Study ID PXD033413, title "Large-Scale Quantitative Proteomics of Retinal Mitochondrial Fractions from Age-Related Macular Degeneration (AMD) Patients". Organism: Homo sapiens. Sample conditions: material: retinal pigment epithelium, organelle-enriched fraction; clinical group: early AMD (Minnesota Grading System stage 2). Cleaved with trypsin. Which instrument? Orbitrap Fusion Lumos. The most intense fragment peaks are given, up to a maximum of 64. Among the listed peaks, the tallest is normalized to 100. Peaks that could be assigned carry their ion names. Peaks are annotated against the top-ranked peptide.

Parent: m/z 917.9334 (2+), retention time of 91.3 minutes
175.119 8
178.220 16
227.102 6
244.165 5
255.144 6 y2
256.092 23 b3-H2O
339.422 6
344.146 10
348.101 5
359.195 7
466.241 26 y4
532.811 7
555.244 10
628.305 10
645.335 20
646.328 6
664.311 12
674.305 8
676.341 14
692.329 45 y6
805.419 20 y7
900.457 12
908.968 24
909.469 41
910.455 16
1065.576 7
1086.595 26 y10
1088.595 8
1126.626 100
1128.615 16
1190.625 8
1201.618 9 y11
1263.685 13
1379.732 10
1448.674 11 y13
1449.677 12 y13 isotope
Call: DTGISC[Carbamidomethyl]DPALLPEPNHV
Posterior probability: 0.90
Modifications: carbamidomethylation on C6
Calculated mass: 1833.8567 Da
Intensity explained: 31%
Bonds covered: 7 of 16
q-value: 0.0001
Taxon: Homo sapiens
Measured neutral mass: 1833.852 Da
Peptide ends: one end was not made by the enzyme